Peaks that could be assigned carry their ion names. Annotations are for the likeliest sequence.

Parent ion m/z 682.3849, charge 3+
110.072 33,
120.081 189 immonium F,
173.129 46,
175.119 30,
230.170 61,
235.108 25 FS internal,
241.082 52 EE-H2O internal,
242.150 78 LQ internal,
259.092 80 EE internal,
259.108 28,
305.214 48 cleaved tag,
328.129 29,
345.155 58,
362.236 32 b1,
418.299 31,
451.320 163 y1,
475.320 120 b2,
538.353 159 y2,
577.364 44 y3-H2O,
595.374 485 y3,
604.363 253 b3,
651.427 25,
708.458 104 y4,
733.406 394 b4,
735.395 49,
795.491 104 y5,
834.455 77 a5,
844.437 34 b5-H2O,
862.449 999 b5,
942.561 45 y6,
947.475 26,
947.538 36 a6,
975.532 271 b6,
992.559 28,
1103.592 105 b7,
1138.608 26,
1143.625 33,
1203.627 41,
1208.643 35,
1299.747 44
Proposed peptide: [TMTpro]-GLEEELQFSLGSK[TMTpro]
How sure: firm
Next best: nothing close
Elemental formula: C79[13C]14H151N17[15N]4O29 | Matched intensity: 86% | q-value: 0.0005

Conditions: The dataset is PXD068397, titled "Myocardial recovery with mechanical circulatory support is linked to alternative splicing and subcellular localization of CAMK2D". Sample source (organism): Homo sapiens. The sample was digested using trypsin. Spectra from Q Exactive HF-X. Fragment m/z values are singly charged equivalents where a charge could be assigned, and as recorded otherwise.